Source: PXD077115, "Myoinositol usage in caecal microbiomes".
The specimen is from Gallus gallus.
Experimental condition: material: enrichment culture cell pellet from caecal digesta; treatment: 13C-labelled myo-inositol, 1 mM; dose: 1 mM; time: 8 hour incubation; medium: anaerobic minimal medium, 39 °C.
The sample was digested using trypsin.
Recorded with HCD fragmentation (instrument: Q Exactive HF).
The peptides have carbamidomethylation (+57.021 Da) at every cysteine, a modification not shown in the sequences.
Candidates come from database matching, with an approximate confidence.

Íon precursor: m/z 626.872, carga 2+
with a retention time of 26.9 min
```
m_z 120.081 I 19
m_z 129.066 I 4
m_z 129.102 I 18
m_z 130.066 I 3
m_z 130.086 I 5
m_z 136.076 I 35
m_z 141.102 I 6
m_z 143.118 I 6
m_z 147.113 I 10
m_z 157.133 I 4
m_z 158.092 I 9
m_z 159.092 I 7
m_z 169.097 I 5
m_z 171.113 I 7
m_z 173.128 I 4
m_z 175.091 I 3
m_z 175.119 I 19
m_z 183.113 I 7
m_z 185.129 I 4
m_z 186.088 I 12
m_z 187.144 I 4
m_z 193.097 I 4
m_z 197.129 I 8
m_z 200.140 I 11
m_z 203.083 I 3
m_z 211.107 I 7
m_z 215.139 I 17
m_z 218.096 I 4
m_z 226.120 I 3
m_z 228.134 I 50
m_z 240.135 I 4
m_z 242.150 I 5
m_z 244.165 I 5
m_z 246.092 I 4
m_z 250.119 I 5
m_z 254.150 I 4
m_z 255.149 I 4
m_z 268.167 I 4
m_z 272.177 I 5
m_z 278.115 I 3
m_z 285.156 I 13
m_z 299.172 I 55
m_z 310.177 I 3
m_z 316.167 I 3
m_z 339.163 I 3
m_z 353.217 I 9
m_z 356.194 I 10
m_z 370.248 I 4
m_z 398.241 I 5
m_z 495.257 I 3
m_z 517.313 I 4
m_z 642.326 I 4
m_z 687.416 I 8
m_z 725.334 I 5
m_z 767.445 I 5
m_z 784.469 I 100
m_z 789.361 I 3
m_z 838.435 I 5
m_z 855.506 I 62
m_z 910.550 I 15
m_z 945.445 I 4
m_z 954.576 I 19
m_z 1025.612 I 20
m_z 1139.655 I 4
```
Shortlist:
1. INAVAPGLIQTR, probability 99%
Modifications: none | Explained intensity: 64% | Cleavages seen: 8 of 11 | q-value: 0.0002 | Protein: Dehydrogenase/reductase 4 (DHRS4, A0A8V0XNP4) | Precursor neutral mass: 1251.729 Da | Order taken from the database: G7-L8, I9-T11
Matched peaks: 175.119 is y1 +R | 517.313 is y4 +IQT | 687.416 is y6 +GL | 784.469 is y7 +P | 855.506 is y8 +A | 954.576 is y9 +V | 1025.612 is y10 +A | 1139.655 is y11 +N | 228.134 is b2 +IN | 299.172 is b3 +A | 398.241 is b4 +V | 158.092 is y1-NH3 | 767.445 is y7-NH3 | 211.107 is b2-NH3 | 200.140 is a2 | 370.248 is a4 | 141.102 is int(AP-CO) | 143.118 is int(AV-CO) | 169.097 is int(AP) | 171.113 is int(AV) | 186.088 is int(NA) | 226.120 is int(APG) | 242.150 is int(IQ) | 268.167 is int(VAP) | 285.156 is int(NAV) | 356.194 is int(NAVA)